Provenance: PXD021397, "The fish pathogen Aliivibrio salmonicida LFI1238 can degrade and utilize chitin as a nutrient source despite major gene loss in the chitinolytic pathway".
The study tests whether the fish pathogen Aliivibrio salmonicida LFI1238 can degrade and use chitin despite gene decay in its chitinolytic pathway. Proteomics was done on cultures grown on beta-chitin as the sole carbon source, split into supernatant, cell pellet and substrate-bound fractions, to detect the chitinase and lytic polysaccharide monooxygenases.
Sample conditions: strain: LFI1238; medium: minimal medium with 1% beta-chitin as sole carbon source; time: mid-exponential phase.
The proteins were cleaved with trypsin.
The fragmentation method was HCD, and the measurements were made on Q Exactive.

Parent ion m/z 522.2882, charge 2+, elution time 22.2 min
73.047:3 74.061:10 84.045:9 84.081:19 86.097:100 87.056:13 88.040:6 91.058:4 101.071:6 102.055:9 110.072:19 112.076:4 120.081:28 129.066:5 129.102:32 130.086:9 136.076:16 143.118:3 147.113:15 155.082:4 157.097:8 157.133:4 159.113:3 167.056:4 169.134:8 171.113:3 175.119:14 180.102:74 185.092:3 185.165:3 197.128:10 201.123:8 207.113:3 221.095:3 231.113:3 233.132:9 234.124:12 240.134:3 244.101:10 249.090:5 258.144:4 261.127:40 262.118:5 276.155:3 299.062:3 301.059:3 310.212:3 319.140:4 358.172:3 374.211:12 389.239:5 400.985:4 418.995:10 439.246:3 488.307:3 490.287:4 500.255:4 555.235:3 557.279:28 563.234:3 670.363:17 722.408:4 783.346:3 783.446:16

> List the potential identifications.
1) IM[Oxidation]ILGGGPNR - 0.99

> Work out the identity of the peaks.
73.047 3 none
74.061 10 none
84.045 9 none
84.081 19 none
86.097 100 imm. L/I
87.056 13 imm. N
88.040 6 none
91.058 4 none
101.071 6 none
102.055 9 none
110.072 19 none
112.076 4 none
120.081 28 none
129.066 5 none
129.102 32 none
130.086 9 none
136.076 16 none
143.118 3 none
147.113 15 none
155.082 4 none
157.097 8 none
157.133 4 none
159.113 3 none
167.056 4 none
169.134 8 none
171.113 3 none
175.119 14 y1
180.102 74 none
185.092 3 none
185.165 3 none
197.128 10 b2-CH4SO
201.123 8 none
207.113 3 none
221.095 3 none
231.113 3 none
233.132 9 a2
234.124 12 none
240.134 3 none
244.101 10 none
249.090 5 none
258.144 4 none
261.127 40 b2
262.118 5 none
276.155 3 none
299.062 3 none
301.059 3 none
310.212 3 b3-CH4SO
319.140 4 none
358.172 3 none
374.211 12 b3
389.239 5 none
400.985 4 none
418.995 10 none
439.246 3 none
488.307 3 none
490.287 4 parent-CH4SO 2+
500.255 4 y5
555.235 3 none
557.279 28 y6
563.234 3 none
670.363 17 y7
722.408 4 none
783.346 3 none
783.446 16 y8